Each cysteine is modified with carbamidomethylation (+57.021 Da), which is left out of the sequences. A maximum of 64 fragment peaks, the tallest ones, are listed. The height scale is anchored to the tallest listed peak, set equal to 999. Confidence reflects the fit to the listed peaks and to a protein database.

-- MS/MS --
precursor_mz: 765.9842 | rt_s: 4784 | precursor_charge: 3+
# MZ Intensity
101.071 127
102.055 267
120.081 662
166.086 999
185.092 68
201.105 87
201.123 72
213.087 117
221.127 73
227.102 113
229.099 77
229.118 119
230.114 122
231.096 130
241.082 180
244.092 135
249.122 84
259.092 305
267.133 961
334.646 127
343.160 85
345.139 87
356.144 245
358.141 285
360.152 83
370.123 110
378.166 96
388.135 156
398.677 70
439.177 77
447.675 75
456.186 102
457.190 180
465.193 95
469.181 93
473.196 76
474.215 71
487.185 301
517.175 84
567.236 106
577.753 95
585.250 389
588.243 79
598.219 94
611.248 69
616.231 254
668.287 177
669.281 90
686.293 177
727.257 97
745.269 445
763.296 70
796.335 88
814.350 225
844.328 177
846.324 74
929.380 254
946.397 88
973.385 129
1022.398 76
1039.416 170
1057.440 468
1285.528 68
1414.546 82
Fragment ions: 166.086 y1+ +F; 267.133 y2+ +T; 227.102 b2+ +PE; 356.144 b3+ +E; 457.190 b4+ +T; 585.250 b5+ +Q; 686.293 b6+ +T; 814.350 b7+ +Q; 929.380 b8+ +D; 1057.440 b9+ +Q; 1285.528 b11+ +PM; 249.122 y2-H2O+; 378.166 y3-H2O+; 439.177 b4-H2O+; 567.236 b5-H2O+; 668.287 b6-H2O+; 201.105 int. PM-CO; 201.123 int. EV-CO; 213.087 int. ET-H2O; 229.099 int. PM; 229.118 int. EV; 230.114 int. TQ; 231.096 int. ET; 241.082 int. EE-H2O; 244.092 int. QD; 259.092 int. EE; 345.139 int. TQD; 358.141 int. PME; 370.123 int. EEE-H2O; 388.135 int. EEE; 473.196 int. QTQD; 487.185 int. PMEE; 517.175 int. EEEE; 745.269 int. PMEEEE; 101.071 imm Q; 102.055 imm E; 120.081 imm F
Top hit: PEETQTQDQPMEEEEVETF (high)
Theoretical neutral mass: 2294.9373 Da
Precursor mass error: -2.8 ppm

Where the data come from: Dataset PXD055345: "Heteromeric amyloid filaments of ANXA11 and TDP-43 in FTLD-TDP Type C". In terms of species, the sample is from Homo sapiens. Sample conditions: material: prefrontal cortex, sarkosyl-insoluble filament extract; clinical group: FTLD-TDP type C; extract: sarkosyl-insoluble, chymotrypsin digest; fraction: 5. Proteolysis: chymotrypsin. The mass spectrometer used was Q Exactive Plus, with HCD as the fragmentation method.